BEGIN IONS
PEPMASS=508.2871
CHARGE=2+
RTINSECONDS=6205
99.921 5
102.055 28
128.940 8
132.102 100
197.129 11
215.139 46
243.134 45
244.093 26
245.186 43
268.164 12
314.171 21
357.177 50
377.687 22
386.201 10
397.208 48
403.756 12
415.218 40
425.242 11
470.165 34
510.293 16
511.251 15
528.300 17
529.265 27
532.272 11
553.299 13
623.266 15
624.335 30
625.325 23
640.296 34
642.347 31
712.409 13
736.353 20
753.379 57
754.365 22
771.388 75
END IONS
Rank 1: LEATINELI
Posterior probability: 99%
Modified residues: none
Calculated monoisotopic mass: 1014.5597 Da
Precursor mass error: -0.1 ppm
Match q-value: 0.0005
Measured neutral mass: 1014.560 Da
Fragment matches: {"y1": 132.102, "y2": 245.186, "b2": 243.134, "b3": 314.171, "b4": 415.218, "b5": 528.300, "b6": 642.347, "b7": 771.388, "b4-H2O": 397.208, "b5-H2O": 510.293, "b6-H2O": 624.335, "b7-H2O": 753.379, "b7-NH3": 754.365, "a2": 215.139, "int NE": 244.093, "int INE": 357.177, "E immonium": 102.055}

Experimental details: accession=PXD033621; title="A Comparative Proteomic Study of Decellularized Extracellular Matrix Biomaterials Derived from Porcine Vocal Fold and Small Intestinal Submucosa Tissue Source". Organism: Sus scrofa. Sample conditions: material: small intestinal submucosa; treatment: decellularized (commercial). The peptides come from proteins digested with trypsin. Instrument: Orbitrap Fusion.